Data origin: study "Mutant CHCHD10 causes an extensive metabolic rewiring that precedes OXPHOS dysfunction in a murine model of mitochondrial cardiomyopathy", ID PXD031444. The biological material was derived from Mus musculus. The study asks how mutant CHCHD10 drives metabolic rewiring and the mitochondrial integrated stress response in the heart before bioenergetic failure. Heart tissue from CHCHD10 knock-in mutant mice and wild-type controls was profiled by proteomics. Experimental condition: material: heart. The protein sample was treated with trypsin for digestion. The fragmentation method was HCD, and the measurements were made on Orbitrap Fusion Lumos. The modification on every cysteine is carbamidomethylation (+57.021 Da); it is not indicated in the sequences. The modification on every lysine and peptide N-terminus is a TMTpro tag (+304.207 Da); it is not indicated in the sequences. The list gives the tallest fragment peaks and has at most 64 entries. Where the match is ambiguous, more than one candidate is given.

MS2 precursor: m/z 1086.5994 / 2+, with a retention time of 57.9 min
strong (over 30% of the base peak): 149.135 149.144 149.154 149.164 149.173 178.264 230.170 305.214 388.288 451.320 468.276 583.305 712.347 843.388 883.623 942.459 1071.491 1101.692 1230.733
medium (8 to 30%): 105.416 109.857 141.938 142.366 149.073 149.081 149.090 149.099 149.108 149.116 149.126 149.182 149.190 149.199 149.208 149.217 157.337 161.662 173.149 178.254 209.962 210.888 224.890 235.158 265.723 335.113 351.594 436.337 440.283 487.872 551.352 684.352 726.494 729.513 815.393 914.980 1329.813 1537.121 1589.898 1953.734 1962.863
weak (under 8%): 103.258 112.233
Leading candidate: YDEMVESMKK
Confidence: high, 99%
Formula: C77[13C]21H161N15[15N]6O28S2
Explained intensity: 39%
Cleavages seen: 8 of 9
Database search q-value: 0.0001
From protein: 14-3-3 protein epsilon (Ywhae, P62259)
Organism: Mus musculus
Stretches of unproven order: S7-M8
Interpreted peaks: whole tag 305.214, a1 440.283, y1 451.320, b1 468.276, b2 583.305, a3 684.352, b3 712.347, a4 815.393, b4 843.388, y2 883.623, b5 942.459, b6 1071.491, y4 1101.692, y5 1230.733, y6 1329.813, y8 1589.898